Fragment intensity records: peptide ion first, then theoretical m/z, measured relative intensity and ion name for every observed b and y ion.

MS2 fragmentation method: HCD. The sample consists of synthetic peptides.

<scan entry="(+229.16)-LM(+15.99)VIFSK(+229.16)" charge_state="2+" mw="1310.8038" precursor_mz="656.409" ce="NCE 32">
<peak_mz>343.254 376.276 463.308 490.290 589.358 610.376 702.442 723.460 822.529 849.511 936.543 969.564</peak_mz>
<intensity>999 290 430 300 559 799 260 719 370 150 70 240</intensity>
<assignment>"b1" "y1" "y2" "b2" "b3" "y3" "b4" "y4" "y5" "b5" "b6" "y6"</assignment>
</scan>

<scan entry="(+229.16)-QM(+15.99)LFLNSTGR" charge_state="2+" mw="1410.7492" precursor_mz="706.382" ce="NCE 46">
<peak_mz>175.119 232.140 333.188 358.229 420.220 505.264 534.263 618.348 647.347 765.417 794.416 907.500</peak_mz>
<intensity>659 310 180 999 170 200 150 130 160 100 170 170</intensity>
<assignment>"y1" "y2" "y3" "b1" "y4" "b2" "y5" "b3" "y6" "b4" "y7" "y8"</assignment>
</scan>

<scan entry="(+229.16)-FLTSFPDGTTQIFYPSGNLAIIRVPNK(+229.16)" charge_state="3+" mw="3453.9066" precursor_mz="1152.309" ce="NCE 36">
<peak_mz>376.276 377.239 490.323 587.371 591.370 626.919 678.402 686.440 804.493 825.471 842.541 886.025 955.625 959.559 1016.101 1037.551 1068.709 1080.130 1094.572 1139.746 1195.620 1209.689 1252.830 1296.667 1315.729 1423.895 1424.726 1432.779 1510.927 1537.810 1607.979 1684.878 1771.043 1918.111</peak_mz>
<intensity>377 358 302 339 339 38 547 94 603 999 75 358 75 207 94 434 38 57 189 113 170 226 57 151 207 75 170 57 94 94 792 57 113 94</intensity>
<assignment>"y1" "b1" "b2" "y3" "b3" "y9^2" "b4" "y4" "y13^2" "b5" "y5" "y14^2" "y6" "y15^2" "y16^2" "b7" "y7" "y17^2" "b8" "y8" "b9" "y20^2" "y9" "b10" "y22^2" "y11" "b11" "y24^2" "y12" "b12" "y13" "b13" "y14" "y15"</assignment>
</scan>

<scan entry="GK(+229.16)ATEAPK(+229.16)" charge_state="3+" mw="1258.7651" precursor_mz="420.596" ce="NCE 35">
<peak_mz>237.168 294.189 376.276 415.287 473.328 486.324 544.366 587.371 673.408 716.414 774.456 787.451</peak_mz>
<intensity>470 20 460 400 999 300 150 60 60 100 20 30</intensity>
<assignment>"y2^2" "b4^2" "y1" "b2" "y2" "b3" "y3" "b4" "y4" "b5" "y5" "b6"</assignment>
</scan>

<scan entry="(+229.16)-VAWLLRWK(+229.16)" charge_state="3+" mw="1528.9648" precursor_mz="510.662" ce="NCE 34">
<peak_mz>281.681 329.239 359.732 376.276 400.276 416.274 472.816 484.816 562.355 565.855 577.855 586.355 601.374 699.439 812.523</peak_mz>
<intensity>40 260 80 799 290 100 50 939 999 90 150 819 659 709 160</intensity>
<assignment>"y2^2" "b1" "y3^2" "y1" "b2" "y4^2" "y5^2" "b6^2" "y2" "y6^2" "b7^2" "b3" "y7^2" "b4" "b5"</assignment>
</scan>

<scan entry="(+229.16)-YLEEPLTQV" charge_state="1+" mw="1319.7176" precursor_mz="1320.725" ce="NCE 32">
<peak_mz>246.145 347.193 393.234 460.277 506.318 557.329 635.360 686.372 764.403 861.456 974.540 1075.587 1203.646</peak_mz>
<intensity>20 50 330 10 290 140 609 10 999 220 230 130 90</intensity>
<assignment>"y2" "y3" "b1" "y4" "b2" "y5" "b3" "y6" "b4" "b5" "b6" "b7" "b8"</assignment>
</scan>